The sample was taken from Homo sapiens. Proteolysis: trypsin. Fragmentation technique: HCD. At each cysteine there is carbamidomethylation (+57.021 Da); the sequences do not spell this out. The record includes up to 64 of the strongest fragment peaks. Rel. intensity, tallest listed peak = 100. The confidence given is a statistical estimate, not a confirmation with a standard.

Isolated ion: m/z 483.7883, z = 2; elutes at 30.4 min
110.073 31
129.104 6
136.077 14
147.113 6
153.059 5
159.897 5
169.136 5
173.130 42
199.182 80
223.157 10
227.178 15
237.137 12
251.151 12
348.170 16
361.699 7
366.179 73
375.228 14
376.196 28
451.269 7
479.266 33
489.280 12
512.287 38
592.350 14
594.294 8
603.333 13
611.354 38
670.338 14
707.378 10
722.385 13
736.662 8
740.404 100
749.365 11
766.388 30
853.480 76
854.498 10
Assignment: ILEVHIDK
Confidence in the match: fairly confident
Modifications: none
Bond coverage: 6 of 7
Residues the ladder does not order: I6-D7
Explained peaks: 147.113: y(1), 375.228: y(3), 512.287: y(4), 611.354: y(5), 740.404: y(6), 853.480: y(7), 227.178: b(2), 592.350: b(5), 129.104: y(1)-H2O, 722.385: y(6)-H2O, 361.699: y(6)-H2O++, 199.182: a(2), 223.157: int(HI-CO), 237.137: int(VH), 251.151: int(HI), 348.170: int(EVH-H2O), 366.179: int(EVH), 479.266: int(LEVH), 110.073: imm H